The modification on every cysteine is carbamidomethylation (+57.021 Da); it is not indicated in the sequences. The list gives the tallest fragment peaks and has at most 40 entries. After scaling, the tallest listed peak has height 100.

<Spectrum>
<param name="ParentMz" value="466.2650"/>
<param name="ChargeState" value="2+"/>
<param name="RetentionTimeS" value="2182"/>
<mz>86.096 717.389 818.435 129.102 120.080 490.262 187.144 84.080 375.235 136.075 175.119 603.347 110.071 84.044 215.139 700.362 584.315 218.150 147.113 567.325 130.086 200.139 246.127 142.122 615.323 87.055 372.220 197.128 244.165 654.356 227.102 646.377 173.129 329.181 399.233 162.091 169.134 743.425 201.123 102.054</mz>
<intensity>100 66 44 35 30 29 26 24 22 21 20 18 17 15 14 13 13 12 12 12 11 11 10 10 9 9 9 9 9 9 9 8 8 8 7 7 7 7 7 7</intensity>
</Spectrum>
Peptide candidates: {"LTNIDLSR": "99%"}
Formula: C39H70N12O14
Calculated monoisotopic mass: 930.5134 Da
Precursor mass error: +2.1 ppm
Cleavages seen: 6 of 7
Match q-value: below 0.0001
Species: Toxoplasma gondii
Neutral mass: 930.515 Da
Residues the ladder does not order: L6-S7
Peak identities: 175.12 -> y1, 375.24 -> y3, 490.26 -> y4, 603.35 -> y5, 717.39 -> y6, 818.44 -> y7, 215.14 -> b2, 329.18 -> b3, 700.36 -> y6-NH3, 197.13 -> b2-H2O, 187.14 -> a2, 173.13 -> internal LS-CO, 201.12 -> internal LS, 86.10 -> imm(L/I), 87.06 -> imm(N)

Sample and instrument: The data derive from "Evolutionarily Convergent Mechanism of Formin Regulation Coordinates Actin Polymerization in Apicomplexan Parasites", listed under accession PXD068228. The sample was sourced from Toxoplasma gondii ME49. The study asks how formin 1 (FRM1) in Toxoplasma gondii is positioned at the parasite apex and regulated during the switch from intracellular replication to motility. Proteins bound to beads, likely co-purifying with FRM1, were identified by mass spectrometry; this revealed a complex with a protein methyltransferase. Conditions of this sample: strain: ME49; extract: in-gel tryptic digest. Enzyme used for proteolysis: trypsin. Instrument for these spectra: Orbitrap Eclipse.